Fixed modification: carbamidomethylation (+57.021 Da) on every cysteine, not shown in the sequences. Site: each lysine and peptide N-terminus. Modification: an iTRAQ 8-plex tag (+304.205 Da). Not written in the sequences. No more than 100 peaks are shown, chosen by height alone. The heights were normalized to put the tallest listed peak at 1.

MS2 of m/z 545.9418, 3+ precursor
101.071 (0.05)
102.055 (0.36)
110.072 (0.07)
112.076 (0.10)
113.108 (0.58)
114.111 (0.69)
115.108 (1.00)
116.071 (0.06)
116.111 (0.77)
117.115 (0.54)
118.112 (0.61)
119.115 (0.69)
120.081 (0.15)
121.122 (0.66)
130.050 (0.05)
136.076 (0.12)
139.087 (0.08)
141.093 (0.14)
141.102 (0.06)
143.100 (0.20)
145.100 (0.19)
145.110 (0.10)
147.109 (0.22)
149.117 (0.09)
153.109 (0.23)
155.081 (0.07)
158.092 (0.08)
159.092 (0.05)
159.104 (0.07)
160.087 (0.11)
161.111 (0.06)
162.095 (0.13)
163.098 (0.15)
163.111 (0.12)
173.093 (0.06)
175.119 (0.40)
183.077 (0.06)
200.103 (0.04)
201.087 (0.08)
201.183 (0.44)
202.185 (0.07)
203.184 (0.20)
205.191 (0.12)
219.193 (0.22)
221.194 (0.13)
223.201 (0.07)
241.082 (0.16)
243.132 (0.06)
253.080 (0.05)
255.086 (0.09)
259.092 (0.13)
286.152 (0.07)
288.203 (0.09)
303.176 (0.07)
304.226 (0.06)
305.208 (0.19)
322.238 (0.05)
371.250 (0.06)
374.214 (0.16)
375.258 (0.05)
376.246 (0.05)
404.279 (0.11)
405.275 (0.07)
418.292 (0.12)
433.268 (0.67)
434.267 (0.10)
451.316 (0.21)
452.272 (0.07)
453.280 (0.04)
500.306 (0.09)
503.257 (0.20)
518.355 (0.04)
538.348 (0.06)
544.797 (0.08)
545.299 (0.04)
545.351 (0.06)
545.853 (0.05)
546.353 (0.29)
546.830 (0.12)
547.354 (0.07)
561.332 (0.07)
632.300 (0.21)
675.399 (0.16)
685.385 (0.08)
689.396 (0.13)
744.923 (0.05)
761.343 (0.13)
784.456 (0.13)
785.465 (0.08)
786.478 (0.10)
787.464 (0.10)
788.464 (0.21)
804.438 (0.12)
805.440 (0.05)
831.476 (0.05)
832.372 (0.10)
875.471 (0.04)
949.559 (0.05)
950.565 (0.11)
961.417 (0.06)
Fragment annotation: y1 at 175.12; y2 at 303.18; y3 at 374.21; y4 at 503.26; y5 at 632.30; y6 at 761.34; y7 at 832.37; y8 at 961.42; b1 at 433.27; b3 at 675.40; b4 at 804.44; b5 at 875.47; y1-17 at 158.09; y2-17 at 286.15; a1 at 405.28; a2 at 518.36; imm(Q) at 101.07; imm(E) at 102.06; tag reporter at 113.11; tag reporter at 114.11; tag reporter at 115.11; tag reporter at 116.11; tag reporter at 117.12; tag reporter at 118.11; tag reporter at 119.12; tag reporter at 121.12; b4 iso1 at 805.44
Best match: QLEEAEEEAQR
How sure: very high
Other candidates: none
Monoisotopic mass: 1634.8054 Da | Error: -1.1 ppm | Bonds covered: 9 of 10 | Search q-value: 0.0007 | From protein: Myosin-9 (MYH9, P35579) | Position in protein: 1878-1888 | Observed mass: 1634.804 Da | Stretches of unproven order: L2-E3

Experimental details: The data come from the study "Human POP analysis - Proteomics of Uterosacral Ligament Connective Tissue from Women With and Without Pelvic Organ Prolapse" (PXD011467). Sample origin: Homo sapiens. The sample: material: uterosacral ligament connective tissue. Enzymatic digestion was performed using trypsin. Instrument = Q Exactive.